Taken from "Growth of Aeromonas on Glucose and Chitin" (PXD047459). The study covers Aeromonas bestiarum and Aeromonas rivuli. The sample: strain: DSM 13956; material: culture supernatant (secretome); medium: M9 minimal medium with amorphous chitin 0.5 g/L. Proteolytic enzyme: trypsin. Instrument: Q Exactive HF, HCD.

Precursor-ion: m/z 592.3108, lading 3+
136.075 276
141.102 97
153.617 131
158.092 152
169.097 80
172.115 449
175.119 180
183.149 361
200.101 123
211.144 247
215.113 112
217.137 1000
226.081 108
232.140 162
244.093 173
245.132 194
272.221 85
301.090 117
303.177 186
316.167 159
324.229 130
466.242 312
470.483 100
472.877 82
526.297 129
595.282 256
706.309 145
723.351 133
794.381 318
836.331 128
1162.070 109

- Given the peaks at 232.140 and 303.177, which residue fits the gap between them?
  Taking the difference yields 71.037, in agreement with alanine (A), residue mass 71.037.

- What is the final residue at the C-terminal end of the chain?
  It is arginine (R).

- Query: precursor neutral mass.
  By the relation M = (m/z − 1.00728) × 3, M is 1773.911 Da.

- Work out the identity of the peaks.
  175.119 is y(1) +R, 232.140 is y(2) +G, 303.177 is y(3) +A, 466.242 is y(4) +Y, 595.282 is y(5) +E, 723.351 is y(6) +Q, 794.381 is y(7) +A, 245.132 is b(2) +MI, 316.167 is b(3) +A, 158.092 is y(1)-NH3, 215.113 is y(2)-NH3, 706.309 is y(6)-NH3, 217.137 is a(2), 141.102 is internal AP-CO, 169.097 is internal AP, 183.149 is internal PI-CO, 200.101 is internal AQ, 211.144 is internal PI, 226.081 is internal NE-H2O, 244.093 is internal NE, 324.229 is internal PIL, 136.075 is imm. Y

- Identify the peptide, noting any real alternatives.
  {"MIAPILNEVAQEYAGR": "99%"}

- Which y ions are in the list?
  y1, y2, y3, y4, y5, y6 and y7.